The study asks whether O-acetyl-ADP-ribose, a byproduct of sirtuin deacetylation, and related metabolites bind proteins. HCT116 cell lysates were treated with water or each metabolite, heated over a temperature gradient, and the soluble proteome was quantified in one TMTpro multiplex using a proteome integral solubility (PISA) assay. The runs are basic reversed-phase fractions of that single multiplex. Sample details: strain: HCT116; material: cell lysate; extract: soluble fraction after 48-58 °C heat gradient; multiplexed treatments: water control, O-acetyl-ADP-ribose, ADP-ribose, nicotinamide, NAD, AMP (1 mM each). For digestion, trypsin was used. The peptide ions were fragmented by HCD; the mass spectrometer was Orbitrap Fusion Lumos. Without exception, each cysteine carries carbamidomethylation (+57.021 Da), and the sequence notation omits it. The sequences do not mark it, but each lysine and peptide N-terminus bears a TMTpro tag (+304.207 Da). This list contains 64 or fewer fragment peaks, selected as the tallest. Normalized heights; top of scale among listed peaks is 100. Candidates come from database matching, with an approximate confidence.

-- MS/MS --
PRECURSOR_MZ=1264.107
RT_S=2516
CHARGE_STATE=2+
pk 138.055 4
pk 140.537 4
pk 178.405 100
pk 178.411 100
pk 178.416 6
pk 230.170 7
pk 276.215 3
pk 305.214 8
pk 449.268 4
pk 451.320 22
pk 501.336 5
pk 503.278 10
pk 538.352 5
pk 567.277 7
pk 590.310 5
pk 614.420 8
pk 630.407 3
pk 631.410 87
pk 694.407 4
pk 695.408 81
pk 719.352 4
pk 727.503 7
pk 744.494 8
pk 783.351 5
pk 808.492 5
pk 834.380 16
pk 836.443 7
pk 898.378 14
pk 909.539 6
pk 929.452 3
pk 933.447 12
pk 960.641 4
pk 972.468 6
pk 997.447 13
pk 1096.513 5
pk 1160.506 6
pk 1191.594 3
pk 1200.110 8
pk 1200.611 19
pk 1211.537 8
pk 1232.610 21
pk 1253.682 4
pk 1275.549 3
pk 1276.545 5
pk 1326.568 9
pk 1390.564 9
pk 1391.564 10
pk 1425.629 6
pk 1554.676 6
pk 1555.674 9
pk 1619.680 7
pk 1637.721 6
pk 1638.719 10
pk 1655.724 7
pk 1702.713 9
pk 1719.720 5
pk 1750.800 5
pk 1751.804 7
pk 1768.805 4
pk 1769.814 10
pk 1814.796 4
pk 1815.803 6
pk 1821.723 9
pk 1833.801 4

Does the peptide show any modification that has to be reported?
Yes. What should be reported: oxidation on M1 and oxidation on M15.

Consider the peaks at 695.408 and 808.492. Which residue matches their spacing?
Taking the difference yields 113.084, in agreement with leucine or isoleucine (L/I), residue mass 113.084.

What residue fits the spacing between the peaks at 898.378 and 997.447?
Measured gap 99.069 versus residue mass 99.068: a match to valine (V).

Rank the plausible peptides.
#1 M(ox)DSEDVYDDVETIPM(ox)K: 99%

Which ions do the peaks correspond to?
intact tag (305.214), y_1 (451.320), b_2-CH4SO (503.278), b_2 (567.277), b_3-CH4SO (590.310), y_3-CH4SO (631.410), y_3 (695.408), b_4-CH4SO (719.352), y_4-CH4SO (744.494), b_4 (783.351), y_4 (808.492), b_5-CH4SO (834.380), b_5 (898.378), y_5 (909.539), b_6-CH4SO (933.447), b_6 (997.447), b_7-CH4SO (1096.513), b_7 (1160.506), b_8-CH4SO (1211.537), b_9-CH4SO (1326.568), b_9 (1390.564), b_9 M+1 (1391.564), b_10-CH4SO (1425.629), b_11-CH4SO (1554.676), b_11-CH4SO M+1 (1555.674), b_12-CH4SO (1655.724), b_12 (1719.720), b_13-CH4SO (1768.805), b_13-H2O (1814.796), b_13-H2O M+1 (1815.803)